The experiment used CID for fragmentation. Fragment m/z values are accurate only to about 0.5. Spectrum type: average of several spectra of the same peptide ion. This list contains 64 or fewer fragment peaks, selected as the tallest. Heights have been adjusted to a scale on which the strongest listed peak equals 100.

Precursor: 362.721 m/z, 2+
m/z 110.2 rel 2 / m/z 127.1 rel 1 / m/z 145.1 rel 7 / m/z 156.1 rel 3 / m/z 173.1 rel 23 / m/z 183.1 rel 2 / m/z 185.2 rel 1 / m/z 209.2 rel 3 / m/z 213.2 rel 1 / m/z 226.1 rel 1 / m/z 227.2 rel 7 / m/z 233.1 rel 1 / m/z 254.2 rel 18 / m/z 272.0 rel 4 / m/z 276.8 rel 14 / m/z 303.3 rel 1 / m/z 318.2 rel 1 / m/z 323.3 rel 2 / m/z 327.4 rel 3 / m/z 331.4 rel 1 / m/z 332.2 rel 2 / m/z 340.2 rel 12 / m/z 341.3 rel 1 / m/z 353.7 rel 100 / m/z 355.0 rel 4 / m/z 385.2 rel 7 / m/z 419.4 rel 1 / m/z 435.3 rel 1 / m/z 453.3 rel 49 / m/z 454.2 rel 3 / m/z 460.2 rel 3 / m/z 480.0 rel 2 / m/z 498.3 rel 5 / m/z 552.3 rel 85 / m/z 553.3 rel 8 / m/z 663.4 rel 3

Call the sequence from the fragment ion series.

Neutral precursor mass: 723.427 Da, from m/z 362.721 at charge 2+.

y ions, from the C-terminus, starting at water plus a proton (19.018):
y1 156.1: +137.1 = H
y3 340.2: +184.1 = a gap (could be A + L/I, or P + S, in either order)
y4 453.3: +113.1 = L/I
y5 552.3: +99.0 = V
End of the y ladder to MH+: 172.1 = a gap (could be A + T, or D + G, in either order)

From a start of one proton (1.007), the b ions read from the N-terminal end:
b2 173.1: +172.1 = a gap (could be A + T, or D + G, in either order)
b4 385.2: +212.1 = a gap (could be D + P, or L/I + V, in either order)
b5 498.3: +113.1 = L/I
Step from the last b ion to MH+ less water: 208.1 = a gap (could be A + H, in either order)

Given the precursor mass, the b ion at 498.3 and the y ion at 156.1 break bonds that are 71.0 apart: A

Putting the steps together: (172.1 Da)VLLAH. This is not a full sequence. L stands for leucine or isoleucine, which have the same mass.

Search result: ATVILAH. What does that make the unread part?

172.1: AT, 172.085 by calculation
Total: 723.428 Da calculated, 723.427 Da from the precursor.

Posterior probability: 0.99
Explained peaks:
- 156.1: y1+
- 340.2: y3+
- 453.3: y4+
- 552.3: y5+
- 276.8: y5++
- 327.4: y6++
- 173.1: b2+
- 385.2: b4+
- 498.3: b5+
- 209.2: y2-H2O+
- 254.2: b3-H2O+
- 145.1: a2+
- 353.7: precursor-H2O++
- 454.2: y4+ isotope
- 553.3: y5+ isotope